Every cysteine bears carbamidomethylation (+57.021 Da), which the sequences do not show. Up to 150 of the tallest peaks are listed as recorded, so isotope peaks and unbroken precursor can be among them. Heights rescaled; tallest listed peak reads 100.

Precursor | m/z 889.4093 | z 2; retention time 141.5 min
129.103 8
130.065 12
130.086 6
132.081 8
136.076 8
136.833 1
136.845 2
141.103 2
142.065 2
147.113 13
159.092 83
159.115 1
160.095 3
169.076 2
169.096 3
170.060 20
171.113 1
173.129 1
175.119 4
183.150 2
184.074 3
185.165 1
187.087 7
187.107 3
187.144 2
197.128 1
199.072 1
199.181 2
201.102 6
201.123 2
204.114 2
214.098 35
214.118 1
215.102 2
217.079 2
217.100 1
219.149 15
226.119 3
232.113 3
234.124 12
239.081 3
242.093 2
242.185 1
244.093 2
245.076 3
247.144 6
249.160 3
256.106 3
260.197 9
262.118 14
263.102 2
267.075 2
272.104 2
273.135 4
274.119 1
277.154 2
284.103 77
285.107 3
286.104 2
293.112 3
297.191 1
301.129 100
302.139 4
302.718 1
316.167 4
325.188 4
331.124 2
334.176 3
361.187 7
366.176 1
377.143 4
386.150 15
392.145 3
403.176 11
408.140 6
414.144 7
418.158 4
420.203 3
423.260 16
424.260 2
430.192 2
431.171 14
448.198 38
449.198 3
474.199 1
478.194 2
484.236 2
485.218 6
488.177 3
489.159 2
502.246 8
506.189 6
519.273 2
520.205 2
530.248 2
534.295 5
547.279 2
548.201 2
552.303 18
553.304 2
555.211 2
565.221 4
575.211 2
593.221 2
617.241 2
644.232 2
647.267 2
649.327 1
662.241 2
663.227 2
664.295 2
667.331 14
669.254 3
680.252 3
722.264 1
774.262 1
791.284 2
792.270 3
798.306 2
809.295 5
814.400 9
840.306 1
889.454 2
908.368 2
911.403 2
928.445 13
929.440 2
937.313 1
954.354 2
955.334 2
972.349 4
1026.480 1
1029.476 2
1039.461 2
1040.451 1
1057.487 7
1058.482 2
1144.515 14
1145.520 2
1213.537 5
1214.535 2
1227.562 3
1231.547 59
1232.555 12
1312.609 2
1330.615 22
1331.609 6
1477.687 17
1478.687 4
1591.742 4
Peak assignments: 147.11 is y1; 260.20 is y2; 423.26 is y3; 552.30 is y4; 667.33 is y5; 814.40 is y6; 928.45 is y7; 1057.49 is y8; 1144.52 is y9; 1231.55 is y10; 1330.62 is y11; 1477.69 is y12; 1591.74 is y13; 301.13 is b2; 448.20 is b3; 129.10 is y1-H2O; 130.09 is y1-NH3; 242.19 is y2-H2O; 534.30 is y4-H2O; 1040.45 is y8-NH3; 1213.54 is y10-H2O; 1312.61 is y11-H2O; 284.10 is b2-NH3; 430.19 is b3-H2O; 431.17 is b3-NH3; 273.14 is a2; 420.20 is a3; 169.10 is int. VS-H2O; 187.11 is int. VS; 219.15 is int. FV-CO; 234.12 is int. NF-CO; 244.09 is int. EN; 245.08 is int. DE; 247.14 is int. FV; 249.16 is int. YL-CO; 262.12 is int. NF; 263.10 is int. FD; 277.15 is int. YL; 293.11 is int. EY; 316.17 is int. FVS-H2O; 331.12 is int. SEN; 334.18 is int. FVS; 361.19 is int. NFV; 377.14 is int. NFD; 392.15 is int. FDE; 408.14 is int. DEY; 418.16 is int. SSEN; 478.19 is int. SENF; 506.19 is int. ENFD; 555.21 is int. FDEY; 136.08 is imm Y; 159.09 is imm W; 160.10 is imm W M+1; 285.11 is b2-NH3 M+1; 424.26 is y3 M+1; 449.20 is b3 M+1; 553.30 is y4 M+1; 929.44 is y7 M+1; 1058.48 is y8 M+1; 1145.52 is y9 M+1; 1214.54 is y10-H2O M+1; 1232.56 is y10 M+1; 1331.61 is y11 M+1; 1478.69 is y12 M+1
Leading candidate: WNFVSSENFDEYLK
Confidence: 0.99
Modified residues: none
Precursor mass error: +2.5 ppm
Matched intensity: 71%
Bond coverage: 13 of 13
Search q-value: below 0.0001
Species: Caenorhabditis elegans

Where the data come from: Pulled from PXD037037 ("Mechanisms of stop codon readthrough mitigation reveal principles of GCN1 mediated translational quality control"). The study covers Caenorhabditis elegans and Homo sapiens. Protein cleavage by trypsin. Fragment spectra were generated by HCD and measured on Q Exactive HF.